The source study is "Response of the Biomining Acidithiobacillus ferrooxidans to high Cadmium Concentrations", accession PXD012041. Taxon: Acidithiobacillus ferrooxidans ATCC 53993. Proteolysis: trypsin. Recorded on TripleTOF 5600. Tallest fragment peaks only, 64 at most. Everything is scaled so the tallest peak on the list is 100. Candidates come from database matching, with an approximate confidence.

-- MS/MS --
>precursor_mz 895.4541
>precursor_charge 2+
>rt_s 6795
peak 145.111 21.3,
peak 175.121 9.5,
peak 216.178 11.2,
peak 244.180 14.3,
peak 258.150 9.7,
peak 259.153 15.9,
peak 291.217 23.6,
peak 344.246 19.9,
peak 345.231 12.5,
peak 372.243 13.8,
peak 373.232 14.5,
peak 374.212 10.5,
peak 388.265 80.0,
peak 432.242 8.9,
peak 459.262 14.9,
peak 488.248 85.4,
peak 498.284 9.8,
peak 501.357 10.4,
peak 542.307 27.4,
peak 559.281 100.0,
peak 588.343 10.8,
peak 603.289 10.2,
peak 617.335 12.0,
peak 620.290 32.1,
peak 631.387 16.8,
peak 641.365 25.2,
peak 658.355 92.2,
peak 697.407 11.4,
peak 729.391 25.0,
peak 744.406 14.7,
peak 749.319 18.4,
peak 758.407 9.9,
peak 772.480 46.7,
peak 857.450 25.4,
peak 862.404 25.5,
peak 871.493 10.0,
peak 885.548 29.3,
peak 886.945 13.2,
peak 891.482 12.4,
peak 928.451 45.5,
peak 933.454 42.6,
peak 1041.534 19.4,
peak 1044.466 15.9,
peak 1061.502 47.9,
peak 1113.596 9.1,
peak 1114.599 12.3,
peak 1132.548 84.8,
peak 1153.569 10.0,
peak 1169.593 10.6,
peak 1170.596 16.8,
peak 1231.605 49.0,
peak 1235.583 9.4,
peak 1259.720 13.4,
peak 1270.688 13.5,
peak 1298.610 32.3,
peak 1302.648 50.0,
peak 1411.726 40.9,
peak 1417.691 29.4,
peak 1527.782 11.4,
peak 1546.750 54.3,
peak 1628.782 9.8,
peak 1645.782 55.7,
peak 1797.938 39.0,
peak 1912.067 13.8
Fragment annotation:
* 559.281 = b(4)+
* 658.355 = b(5)+
* 488.248 = b(3)+
* 1132.548 = y(10)+
* 1302.648 = y(12)+
* 1231.605 = y(11)+
* 1061.502 = y(9)+
* 933.454 = y(8)+
* 620.290 = y(5)+
* 1417.691 = y(13)+
* 862.404 = y(7)+
* 857.450 = b(7)+
* 729.391 = b(6)+
* 145.111 = intact tag
* 749.319 = y(6)+
* 1170.596 = b(10)+
* 1044.466 = y(9)-NH3+
* 244.180 = b(1)+
* 886.945 = precursor-NH3++
* 345.231 = a(2)+
* 1153.569 = b(10)-NH3+
* 175.121 = y(1)+
Interpretation: (itraq4)-VEDAVAQALEMGQER 99%
Formula: C71[13C]3H124N21[15N]O27S
Precursor error: +7.7 ppm
Intensity explained: 49%
Neutral mass: 1788.894 Da